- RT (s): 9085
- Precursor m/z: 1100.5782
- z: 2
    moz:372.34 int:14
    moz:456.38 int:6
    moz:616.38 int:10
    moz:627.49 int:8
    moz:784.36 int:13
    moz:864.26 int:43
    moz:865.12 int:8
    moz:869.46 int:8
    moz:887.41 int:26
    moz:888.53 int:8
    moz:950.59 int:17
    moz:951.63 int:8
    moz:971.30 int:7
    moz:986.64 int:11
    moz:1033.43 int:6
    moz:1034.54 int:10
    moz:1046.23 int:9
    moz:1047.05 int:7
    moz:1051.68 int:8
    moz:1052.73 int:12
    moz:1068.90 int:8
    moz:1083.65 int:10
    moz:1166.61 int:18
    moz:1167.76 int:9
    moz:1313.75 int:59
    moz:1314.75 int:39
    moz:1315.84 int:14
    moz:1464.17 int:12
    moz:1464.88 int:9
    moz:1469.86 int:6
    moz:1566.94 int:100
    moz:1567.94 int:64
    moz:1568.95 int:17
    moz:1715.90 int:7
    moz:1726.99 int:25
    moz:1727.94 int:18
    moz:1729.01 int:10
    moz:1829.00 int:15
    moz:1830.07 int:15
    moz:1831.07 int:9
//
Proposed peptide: VC[+57.0215]TIC[+57.0215]PGVFDTPLLAALPQK (99%)
Mods: carbamidomethylation on C2 and carbamidomethylation on C5; Calculated monoisotopic mass: 2199.1432 Da; Precursor error: -0.6 ppm; Intensity explained: 80%; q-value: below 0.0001; Measured neutral mass: 2199.142 Da; Stretches of unproven order: V1-C2, T3-I4, G7-V8, P12-L14, P18-K20
Labelled peaks: y3 (372.34), y6 (627.49), y9 (950.59), y10 (1051.68), y11 (1166.61), y12 (1313.75), y14 (1469.86), y15 (1566.94), y15(2+) (784.36), y16 (1726.99), y16(2+) (864.26), y18(2+) (971.30), b8 (887.41), b9 (1034.54), b16 (1715.90), b17 (1829.00), b4-18 (456.38), b5-18 (616.38), b8-18 (869.46), b8 iso1 (888.53), y9 iso1 (951.63), y11 iso1 (1167.76), y12 iso1 (1314.75), y15 iso1 (1567.94), y16 iso1 (1727.94), b17 iso1 (1830.07)

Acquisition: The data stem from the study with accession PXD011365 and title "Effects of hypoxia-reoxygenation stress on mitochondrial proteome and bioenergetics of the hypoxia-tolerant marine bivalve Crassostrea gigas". organism=Magallana gigas. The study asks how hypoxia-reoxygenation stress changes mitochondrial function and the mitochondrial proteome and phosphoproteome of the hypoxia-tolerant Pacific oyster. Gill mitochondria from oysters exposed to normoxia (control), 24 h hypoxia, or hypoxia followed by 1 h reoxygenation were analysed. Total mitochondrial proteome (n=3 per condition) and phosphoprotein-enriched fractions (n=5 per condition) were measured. Recorded for this sample: material: gill mitochondria; extract: phosphoprotein-enriched mitochondrial proteins. Digestion: trypsin. These are CID spectra. Low-resolution MS/MS; allow 0.5 m/z on fragment masses.